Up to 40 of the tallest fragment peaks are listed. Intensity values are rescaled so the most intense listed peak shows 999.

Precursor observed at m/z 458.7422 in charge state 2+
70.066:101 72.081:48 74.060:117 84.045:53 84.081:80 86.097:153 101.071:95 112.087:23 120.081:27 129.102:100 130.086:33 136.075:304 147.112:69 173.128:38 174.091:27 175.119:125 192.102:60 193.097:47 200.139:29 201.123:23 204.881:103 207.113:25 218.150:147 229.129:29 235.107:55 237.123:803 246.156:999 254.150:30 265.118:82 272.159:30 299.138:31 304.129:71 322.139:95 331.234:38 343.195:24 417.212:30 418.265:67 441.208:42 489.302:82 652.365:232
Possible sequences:
- TYYASIAK (0.99)
Mods: none
Error: -0.4 ppm
Backbone bonds with an ion: 6 of 7
Organism: Mus musculus
Cleavage: one end was not made by the enzyme
Residues whose order the peaks leave open: T1-Y2
Matched peaks: 74.06 (a1); 84.08 (Imm-K-NH3); 86.10 (Imm-L/I); 129.10 (y1-H2O); 130.09 (y1-NH3); 136.08 (Imm-Y); 147.11 (y1); 200.14 (y2-H2O); 201.12 (y2-NH3); 207.11 (int YA-CO); 218.15 (y2); 235.11 (int YA); 237.12 (a2); 254.15 (int ASI-H2O); 265.12 (b2); 272.16 (int ASI); 304.13 (int YAS-H2O); 322.14 (int YAS); 331.23 (y3); 343.20 (int ASIA); 418.27 (y4); 489.30 (y5); 652.37 (y6)

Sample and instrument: The analysed material came from Mus musculus. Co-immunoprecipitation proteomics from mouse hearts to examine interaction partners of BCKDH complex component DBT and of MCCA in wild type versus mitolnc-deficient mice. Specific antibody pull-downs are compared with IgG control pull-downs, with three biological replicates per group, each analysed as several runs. Proteolytic enzyme: trypsin. Instrument: Q Exactive (fragmentation by HCD).